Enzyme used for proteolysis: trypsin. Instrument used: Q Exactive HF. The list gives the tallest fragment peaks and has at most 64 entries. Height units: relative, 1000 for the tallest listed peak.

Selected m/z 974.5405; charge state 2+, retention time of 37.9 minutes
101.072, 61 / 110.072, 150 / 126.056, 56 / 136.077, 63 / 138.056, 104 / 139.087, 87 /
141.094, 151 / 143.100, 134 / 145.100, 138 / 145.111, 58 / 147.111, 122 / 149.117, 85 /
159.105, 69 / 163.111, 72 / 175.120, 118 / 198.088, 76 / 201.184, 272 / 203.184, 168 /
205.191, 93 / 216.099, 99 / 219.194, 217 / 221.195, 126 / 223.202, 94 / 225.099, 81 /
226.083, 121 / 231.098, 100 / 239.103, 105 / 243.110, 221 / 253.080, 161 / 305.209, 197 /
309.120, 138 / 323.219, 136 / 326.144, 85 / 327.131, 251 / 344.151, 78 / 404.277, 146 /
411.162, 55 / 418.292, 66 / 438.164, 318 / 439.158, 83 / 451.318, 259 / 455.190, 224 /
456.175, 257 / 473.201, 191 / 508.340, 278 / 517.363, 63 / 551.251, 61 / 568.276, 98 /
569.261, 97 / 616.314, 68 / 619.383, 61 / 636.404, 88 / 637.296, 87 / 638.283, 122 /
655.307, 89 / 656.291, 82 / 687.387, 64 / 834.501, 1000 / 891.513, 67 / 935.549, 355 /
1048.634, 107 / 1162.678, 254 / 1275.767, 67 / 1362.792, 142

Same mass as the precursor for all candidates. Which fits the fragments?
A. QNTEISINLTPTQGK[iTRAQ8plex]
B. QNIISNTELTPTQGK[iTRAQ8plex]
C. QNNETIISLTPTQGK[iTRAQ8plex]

A, namely QNTEISINLTPTQGK[iTRAQ8plex]. Matched fragment ions of the b and y series: 11 for A, 7 for B and 7 for C.

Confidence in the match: confident, 99%
Annotation:
- y1, 451.318
- y2, 508.340
- y3, 636.404
- y5, 834.501
- y6, 935.549
- y7, 1048.634
- y8, 1162.678
- y9, 1275.767
- y10, 1362.792
- b2, 243.110
- b4, 473.201
- b2-18, 225.099
- b2-17, 226.083
- b3-18, 326.144
- b3-17, 327.131
- b4-18, 455.190
- b4-17, 456.175
- b5-18, 568.276
- b5-17, 569.261
- b6-18, 655.307
- b6-17, 656.291
- a1, 101.072
- internal NT-18, 198.088
- internal NT, 216.099
- internal TE, 231.098